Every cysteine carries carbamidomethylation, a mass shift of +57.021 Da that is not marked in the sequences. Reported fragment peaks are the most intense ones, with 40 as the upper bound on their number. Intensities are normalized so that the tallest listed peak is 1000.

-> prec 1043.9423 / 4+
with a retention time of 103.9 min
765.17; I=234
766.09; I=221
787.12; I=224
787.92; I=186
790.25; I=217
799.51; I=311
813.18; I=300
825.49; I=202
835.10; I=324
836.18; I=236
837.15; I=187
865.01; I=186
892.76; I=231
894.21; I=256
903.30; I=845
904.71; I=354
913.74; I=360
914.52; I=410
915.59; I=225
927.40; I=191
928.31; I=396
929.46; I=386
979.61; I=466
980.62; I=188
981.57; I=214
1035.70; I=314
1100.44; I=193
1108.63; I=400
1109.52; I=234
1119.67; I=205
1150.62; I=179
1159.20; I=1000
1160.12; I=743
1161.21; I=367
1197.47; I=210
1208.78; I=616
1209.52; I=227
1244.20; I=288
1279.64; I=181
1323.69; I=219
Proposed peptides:
1. LGLGIDEDDPTADDTSAAVTEEMPPLEGDDDTSRMEEVD with a sodium ion in place of a proton (+21.982 Da); the site is not settled - tentative, 40%
Observed mass: 4171.740 Da
Assignments:
- b9, 928.31
- b20++, 979.61
- y19++ or b22++, 1108.63
- y20++, 1159.20
- b12, 1197.47
- y21++, 1208.78
- y22++, 1244.20
- y23++, 1279.64

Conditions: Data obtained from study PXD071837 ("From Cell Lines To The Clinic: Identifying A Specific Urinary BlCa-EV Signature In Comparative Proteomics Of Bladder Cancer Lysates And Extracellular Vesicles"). Sample organism: Homo sapiens. Digestion of the proteins employed trypsin. The instrument was Orbitrap Eclipse, and the fragmentation method was HCD. Low-resolution MS/MS; allow 0.5 m/z on fragment masses.